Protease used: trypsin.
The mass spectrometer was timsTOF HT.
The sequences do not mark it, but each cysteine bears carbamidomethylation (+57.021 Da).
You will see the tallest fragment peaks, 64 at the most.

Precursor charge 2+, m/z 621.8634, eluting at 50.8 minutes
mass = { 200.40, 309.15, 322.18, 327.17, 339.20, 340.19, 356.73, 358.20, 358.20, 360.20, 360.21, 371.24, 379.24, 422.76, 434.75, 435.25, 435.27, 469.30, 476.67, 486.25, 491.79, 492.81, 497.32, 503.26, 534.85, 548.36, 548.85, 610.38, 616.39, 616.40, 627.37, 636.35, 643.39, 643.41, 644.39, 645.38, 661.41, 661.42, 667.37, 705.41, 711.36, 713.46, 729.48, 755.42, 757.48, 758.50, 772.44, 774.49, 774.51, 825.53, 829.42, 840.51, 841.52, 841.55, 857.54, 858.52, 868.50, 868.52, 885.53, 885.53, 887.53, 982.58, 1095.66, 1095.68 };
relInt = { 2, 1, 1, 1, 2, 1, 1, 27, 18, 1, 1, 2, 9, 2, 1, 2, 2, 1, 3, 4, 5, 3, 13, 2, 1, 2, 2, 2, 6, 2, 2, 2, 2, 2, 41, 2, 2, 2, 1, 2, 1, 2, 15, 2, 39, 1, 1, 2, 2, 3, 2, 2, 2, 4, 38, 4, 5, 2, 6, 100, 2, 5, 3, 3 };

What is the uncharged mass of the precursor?
Evaluating 2 × (m/z − 1.00728) gives 1241.712 Da.

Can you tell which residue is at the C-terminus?
Glutamate (E).

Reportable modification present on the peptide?
No.

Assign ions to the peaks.
y3 +PIE 358.20
y4 +Q 486.25
b4 497.32
b5 +F 644.39
b6 +L 757.48
b6^2 379.24
b7 +Q 885.53
b8 +P 982.58
b8^2 491.79
b9 +I 1095.66
b5-NH3 627.37
b7-NH3 868.50
b7-NH3^2 434.75
a5 616.39
a7 857.54
internal LQP 339.20
internal NFLQ 503.26

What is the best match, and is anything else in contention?
#1 RILNFLQPIE [firm, 99%]

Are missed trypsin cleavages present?
Cleavage was missed after R1, for a total of 1.

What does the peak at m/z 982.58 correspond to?
Peak at m/z 982.58, assigned b8: the first 8 residues (RILNFLQP), charge 1+.

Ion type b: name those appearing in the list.
b4, b5, b6, b7, b8 and b9.

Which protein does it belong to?
Uncharacterized protein (D1632_11755, A0A3M7L6F0), residues 269 to 278.